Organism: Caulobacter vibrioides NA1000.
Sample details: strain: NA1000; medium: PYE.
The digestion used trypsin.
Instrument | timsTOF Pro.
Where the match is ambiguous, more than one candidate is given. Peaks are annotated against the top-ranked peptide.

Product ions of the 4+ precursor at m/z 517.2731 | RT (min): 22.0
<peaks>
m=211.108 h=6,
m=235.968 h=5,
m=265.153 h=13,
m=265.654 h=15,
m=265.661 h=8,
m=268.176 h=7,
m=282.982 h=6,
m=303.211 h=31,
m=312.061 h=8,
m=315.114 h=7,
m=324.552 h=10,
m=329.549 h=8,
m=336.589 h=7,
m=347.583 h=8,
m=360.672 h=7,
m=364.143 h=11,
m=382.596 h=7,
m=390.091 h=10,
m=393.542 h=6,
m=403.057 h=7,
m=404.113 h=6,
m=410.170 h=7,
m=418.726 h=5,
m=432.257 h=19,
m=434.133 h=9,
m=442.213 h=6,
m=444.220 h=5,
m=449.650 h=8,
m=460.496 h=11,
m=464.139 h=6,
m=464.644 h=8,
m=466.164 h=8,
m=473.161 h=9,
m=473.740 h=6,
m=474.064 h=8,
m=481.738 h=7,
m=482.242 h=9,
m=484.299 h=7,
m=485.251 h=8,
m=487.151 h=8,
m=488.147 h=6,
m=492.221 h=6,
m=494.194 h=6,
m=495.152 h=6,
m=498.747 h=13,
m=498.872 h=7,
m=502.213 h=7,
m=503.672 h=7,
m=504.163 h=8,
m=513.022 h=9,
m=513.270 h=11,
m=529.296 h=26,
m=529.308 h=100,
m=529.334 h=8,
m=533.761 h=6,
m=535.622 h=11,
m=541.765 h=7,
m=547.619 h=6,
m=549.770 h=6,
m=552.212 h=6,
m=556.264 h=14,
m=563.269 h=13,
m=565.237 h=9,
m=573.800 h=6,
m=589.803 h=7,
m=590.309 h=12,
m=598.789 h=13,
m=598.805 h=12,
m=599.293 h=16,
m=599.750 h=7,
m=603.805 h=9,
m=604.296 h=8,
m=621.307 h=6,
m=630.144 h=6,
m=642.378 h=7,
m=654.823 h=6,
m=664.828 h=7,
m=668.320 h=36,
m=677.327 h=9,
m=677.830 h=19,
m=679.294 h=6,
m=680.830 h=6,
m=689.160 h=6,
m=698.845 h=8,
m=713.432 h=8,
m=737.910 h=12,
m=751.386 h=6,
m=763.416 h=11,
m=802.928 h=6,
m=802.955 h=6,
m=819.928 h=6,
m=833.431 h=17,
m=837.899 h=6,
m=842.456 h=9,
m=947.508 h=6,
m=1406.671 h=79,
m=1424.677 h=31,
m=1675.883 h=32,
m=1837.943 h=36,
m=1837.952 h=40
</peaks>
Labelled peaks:
y2 +KR	303.211
y3 +E	432.257
y4 +P	529.308
y4++	265.153
y6 +AI	713.432
y12++	737.910
y15 +YAE	1837.952
b9++	556.264
b11++ +LE	677.327
b12 +A	1424.677
b2-H2O	211.108
b10-H2O++	603.805
b10-NH3++	604.296
b11-H2O++	668.320
b12-H2O	1406.671
precursor-NH3++++	513.022
precursor-NH3++++ iso1	513.270
Match: EVYAEHRPELEAIPEKR (very high, 99%)
Modified residues: none | Mass error: +2.0 ppm | Backbone bonds with an ion: 8 of 16 | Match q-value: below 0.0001 | Protein: Carbonic anhydrase (CCNA_03684, A0A0H3CC78) | Location: 123-139 | Neutral mass: 2065.063 Da